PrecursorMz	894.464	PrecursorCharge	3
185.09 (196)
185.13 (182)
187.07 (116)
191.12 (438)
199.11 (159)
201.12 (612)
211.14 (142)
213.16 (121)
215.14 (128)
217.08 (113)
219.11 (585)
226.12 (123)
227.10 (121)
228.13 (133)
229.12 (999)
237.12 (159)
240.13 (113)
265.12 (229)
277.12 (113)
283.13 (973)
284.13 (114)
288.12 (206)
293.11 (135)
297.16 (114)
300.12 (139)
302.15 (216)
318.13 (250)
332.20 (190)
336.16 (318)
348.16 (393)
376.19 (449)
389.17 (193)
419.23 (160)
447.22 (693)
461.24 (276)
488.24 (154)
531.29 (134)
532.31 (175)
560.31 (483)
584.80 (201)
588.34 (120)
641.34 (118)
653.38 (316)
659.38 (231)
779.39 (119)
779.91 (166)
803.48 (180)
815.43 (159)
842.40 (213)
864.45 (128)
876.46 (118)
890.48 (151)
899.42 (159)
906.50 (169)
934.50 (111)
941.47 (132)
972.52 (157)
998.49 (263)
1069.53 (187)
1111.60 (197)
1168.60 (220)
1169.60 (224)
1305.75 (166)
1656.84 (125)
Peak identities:
mz,ion
283.13,y2 +TY
229.12,b2 +VE
376.19,b3 +F
447.22,b4 +A
560.31,b5 +I
659.38,b6 +V
779.39,b17^2
864.45,b19^2 +VA
265.12,y2-H2O
336.16,y3-H2O
201.12,a2
419.23,a4
532.31,a5
228.13,internal-AGV
288.12,internal-TDA
300.12,internal-TTD-H2O
318.13,internal-TTD
332.20,internal-FAI
348.16,internal-EFA
389.17,internal-TTDA
461.24,internal-EFAI
Peptide call: VEFAIVGPRAAGM[Oxidation]GGAGVAVTTDALATY
Est. probability: 0.90
Also possible: -
Modifications: oxidation on M13
Calculated monoisotopic mass: 2680.3531 Da
Share of listed intensity explained: 49%
Bond coverage: 8 of 27
Neutral mass: 2680.370 Da
Cleavage: one end was not made by the enzyme

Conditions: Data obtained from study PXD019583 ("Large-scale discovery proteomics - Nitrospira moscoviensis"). In terms of species, the sample is from Nitrospira moscoviensis. The sample: strain: M-1; genome: NZ_CP011801.1; material: cells; medium: NOB mineral salts medium with nitrite; setting: membrane bioreactor, steady state; extract: membrane protein fraction (DDM solubilised). The peptides result from digestion with chymotrypsin. Instrument of acquisition: Q Exactive.